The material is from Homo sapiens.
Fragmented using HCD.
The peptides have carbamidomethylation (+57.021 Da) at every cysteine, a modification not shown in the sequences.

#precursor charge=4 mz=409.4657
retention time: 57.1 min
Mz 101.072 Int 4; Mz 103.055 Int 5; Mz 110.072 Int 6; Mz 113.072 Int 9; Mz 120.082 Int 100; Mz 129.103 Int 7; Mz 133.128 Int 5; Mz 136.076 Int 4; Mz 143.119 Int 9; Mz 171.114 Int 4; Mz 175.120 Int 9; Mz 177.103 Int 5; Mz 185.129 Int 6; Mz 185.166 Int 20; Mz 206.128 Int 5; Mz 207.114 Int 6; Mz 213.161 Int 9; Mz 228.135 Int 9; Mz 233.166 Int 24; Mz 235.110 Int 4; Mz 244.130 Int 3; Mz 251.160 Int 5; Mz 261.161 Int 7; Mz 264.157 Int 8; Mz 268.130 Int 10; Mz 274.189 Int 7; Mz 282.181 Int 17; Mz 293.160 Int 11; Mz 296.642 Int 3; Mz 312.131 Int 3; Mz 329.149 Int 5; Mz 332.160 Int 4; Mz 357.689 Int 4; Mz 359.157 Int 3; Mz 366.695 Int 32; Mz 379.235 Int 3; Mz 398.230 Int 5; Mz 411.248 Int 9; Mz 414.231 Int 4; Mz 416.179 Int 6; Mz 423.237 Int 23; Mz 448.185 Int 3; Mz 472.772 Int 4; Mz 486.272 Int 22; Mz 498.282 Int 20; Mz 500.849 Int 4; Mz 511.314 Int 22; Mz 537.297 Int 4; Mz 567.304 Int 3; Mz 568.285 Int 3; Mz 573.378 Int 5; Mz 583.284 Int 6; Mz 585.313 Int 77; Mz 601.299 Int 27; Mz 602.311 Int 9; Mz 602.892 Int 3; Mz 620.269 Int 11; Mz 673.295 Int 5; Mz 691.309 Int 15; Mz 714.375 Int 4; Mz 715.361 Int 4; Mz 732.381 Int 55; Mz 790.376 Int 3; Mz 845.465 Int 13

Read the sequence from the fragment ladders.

The 4+ precursor ion, m/z 409.4657, has neutral mass 1633.834 Da.

The y series goes from the C-terminus, and its starting value is water plus a proton (19.018):
y1 175.120: +156.102 = R
y2 274.189: +99.069 = V
y3 411.248: +137.059 = H
y4 498.282: +87.034 = S
y5 585.313: +87.031 = S
y6 732.381: +147.068 = F
y7 845.465: +113.084 = L/I
From the final y ion to the full peptide (MH+): 789.38 = a stretch that the mass alone does not identify

b series, reading in from the N-terminus, initial value a proton (1.007):
b2 244.130: +243.123 = a gap that may be D + K, or R + S (this step gives no order)
b3 359.157: +115.027 = D
b4 416.179: +57.022 = G
b6 620.269: +204.090 = a gap that may be F + G (this step gives no order)
b7 691.309: +71.040 = A
b8 790.376: +99.067 = V

Putting the steps together: [gap 243.123]DG[gap 204.090]AVLFSSHVR. This is not a full sequence. Read L as L or I.

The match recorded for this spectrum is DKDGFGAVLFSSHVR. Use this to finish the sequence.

Gap 243.123 -> DK (243.122)
Gap 204.090 -> FG (204.090)
The peptide's calculated mass is 1633.821 Da.

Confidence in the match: confident, 99%
Peak labels: 110.072 -> immonium H, 120.082 -> immonium F, 143.119 -> AV-CO internal, 171.114 -> AV internal, 175.120 -> y1, 185.166 -> VL-CO internal, 206.128 -> y3++, 207.114 -> FS-CO internal, 213.161 -> VL internal, 228.135 -> GAV internal, 233.166 -> LF-CO internal, 235.110 -> FS internal, 244.130 -> b2, 261.161 -> LF internal, 274.189 -> y2, 293.160 -> y5++, 312.131 -> SSH internal, 357.689 -> y6-H2O++, 359.157 -> b3, 366.695 -> y6++, 411.248 -> y3, 414.231 -> y7-H2O++, 416.179 -> b4, 423.237 -> y7++, 472.772 -> y8++, 498.282 -> y4, 567.304 -> y5-H2O, 568.285 -> y5-NH3, 585.313 -> y5, 620.269 -> b6, 673.295 -> b7-H2O, 691.309 -> b7, 714.375 -> y6-H2O, 715.361 -> y6-NH3, 732.381 -> y6, 790.376 -> b8, 845.465 -> y7